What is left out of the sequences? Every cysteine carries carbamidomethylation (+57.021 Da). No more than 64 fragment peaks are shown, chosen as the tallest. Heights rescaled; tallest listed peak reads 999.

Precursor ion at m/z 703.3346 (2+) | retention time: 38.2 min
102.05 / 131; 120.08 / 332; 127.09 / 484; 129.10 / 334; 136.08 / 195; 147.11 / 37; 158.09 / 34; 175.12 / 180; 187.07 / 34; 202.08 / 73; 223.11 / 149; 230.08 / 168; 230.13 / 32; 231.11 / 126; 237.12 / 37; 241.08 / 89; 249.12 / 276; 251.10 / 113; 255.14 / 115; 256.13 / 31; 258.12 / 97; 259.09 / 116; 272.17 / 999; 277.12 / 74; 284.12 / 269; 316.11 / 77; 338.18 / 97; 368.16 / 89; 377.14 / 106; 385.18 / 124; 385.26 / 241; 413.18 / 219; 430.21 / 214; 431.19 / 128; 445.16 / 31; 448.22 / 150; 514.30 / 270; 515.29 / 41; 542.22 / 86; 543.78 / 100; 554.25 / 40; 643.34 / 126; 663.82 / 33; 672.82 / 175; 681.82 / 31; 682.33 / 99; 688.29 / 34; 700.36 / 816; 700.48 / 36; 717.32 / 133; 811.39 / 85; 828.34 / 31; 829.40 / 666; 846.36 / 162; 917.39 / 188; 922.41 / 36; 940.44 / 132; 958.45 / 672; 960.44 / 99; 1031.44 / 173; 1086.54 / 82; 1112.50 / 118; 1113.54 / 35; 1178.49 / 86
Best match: (carb)-EFKEEGEEIPR
How sure: 99%
Error: +1.8 ppm | Matched intensity: 55% | Backbone bonds with an ion: 9 of 10 | Protein's organism: Homo sapiens
Annotation:
- 102.05: E immonium
- 120.08: F immonium
- 158.09: y1-NH3
- 175.12: y1
- 187.07: internal EG
- 241.08: internal EE-H2O
- 255.14: y2-NH3
- 259.09: internal EE
- 272.17: y2
- 316.11: internal EEG
- 385.26: y3
- 430.21: b3-H2O
- 431.19: b3-NH3
- 445.16: internal EEGE
- 448.22: b3
- 514.30: y4
- 543.78: y9^2
- 643.34: y5
- 688.29: b5-H2O
- 700.36: y6
- 811.39: y7-H2O
- 829.40: y7
- 940.44: y8-H2O
- 958.45: y8
- 1086.54: y9
Probable co-eluting peptide: NDFNAEYSEYR [z=2] - b2 230.08, y2 338.18, b3 377.14, y4 554.25, y5 717.32, y6 846.36, y7 917.39, y8 1031.44

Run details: Source organism: Homo sapiens. Sample conditions: strain: LoVo. Digest: trypsin. Frag. method: HCD.